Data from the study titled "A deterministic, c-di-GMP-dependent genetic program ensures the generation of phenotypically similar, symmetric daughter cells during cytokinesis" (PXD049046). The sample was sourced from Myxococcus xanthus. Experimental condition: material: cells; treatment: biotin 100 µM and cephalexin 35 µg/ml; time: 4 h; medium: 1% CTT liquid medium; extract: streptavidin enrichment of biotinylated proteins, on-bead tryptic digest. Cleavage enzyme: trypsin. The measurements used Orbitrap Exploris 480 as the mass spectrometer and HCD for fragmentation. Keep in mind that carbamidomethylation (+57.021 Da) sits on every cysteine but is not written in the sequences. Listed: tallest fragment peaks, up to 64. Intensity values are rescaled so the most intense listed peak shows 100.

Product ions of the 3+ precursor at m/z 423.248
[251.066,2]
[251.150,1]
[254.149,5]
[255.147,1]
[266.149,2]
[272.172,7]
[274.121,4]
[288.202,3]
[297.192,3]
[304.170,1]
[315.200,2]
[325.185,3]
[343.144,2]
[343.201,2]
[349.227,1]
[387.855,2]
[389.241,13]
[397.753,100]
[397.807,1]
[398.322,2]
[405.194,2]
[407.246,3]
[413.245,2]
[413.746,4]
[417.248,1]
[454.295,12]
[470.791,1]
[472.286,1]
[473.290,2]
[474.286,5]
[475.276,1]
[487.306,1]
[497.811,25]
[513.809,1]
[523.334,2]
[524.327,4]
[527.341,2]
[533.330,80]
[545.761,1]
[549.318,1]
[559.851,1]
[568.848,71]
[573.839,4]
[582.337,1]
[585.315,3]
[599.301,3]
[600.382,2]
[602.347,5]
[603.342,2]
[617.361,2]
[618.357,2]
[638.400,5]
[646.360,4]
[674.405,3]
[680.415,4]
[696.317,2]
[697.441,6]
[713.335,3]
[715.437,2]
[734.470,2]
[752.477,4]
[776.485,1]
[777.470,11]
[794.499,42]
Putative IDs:
  MAASIPGLVRPR	0.99
Elemental formula: C55H98N18O14S
Cleavages seen: 8 of 11
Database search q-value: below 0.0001
Species: Myxococcus xanthus
Order not shown by the fragments: G7-L8, V9-R10, P11-R12
Identified fragments: y2-NH3 255.15, y2 272.17, b3 274.12, b4-H2O 343.14, y6++ 349.23, y7-NH3++ 389.24, y7++ 397.75, parent-H2O+++ 417.25, y8++ 454.30, y9++ 497.81, internal PGLVR 523.33, y10-H2O++ 524.33, y4 527.34, y10++ 533.33, y11++ 568.85, y6-NH3 680.42, y6 697.44, y7-NH3 777.47, y7 794.50